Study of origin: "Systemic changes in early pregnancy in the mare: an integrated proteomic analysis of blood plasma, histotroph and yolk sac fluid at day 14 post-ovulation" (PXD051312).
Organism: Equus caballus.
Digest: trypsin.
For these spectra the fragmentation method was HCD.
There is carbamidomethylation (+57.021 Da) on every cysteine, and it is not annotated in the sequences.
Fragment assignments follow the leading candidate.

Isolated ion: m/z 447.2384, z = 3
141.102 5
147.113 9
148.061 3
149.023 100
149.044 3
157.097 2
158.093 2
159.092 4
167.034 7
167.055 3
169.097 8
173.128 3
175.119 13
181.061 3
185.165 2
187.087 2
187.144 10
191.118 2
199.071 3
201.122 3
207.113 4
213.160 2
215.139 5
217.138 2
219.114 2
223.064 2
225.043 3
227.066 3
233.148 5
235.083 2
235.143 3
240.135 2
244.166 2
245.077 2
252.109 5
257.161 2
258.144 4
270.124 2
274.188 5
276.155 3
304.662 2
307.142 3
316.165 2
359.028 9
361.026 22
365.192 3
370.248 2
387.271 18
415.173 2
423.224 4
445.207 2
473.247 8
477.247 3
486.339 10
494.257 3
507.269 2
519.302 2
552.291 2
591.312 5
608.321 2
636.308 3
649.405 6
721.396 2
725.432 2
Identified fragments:
- 147.113: y1
- 276.155: y2
- 423.224: y3
- 494.257: y4
- 591.312: y5
- 473.247: b4
- 636.308: b5
- 258.144: y2-H2O
Putative IDs: {"TTNRYLPAFEK": "strong"}
Mods: none | Elemental formula: C61H94N16O18 | Calculated mass: 1338.6932 Da | Matched intensity: 10% | Order taken from the database: T1-R4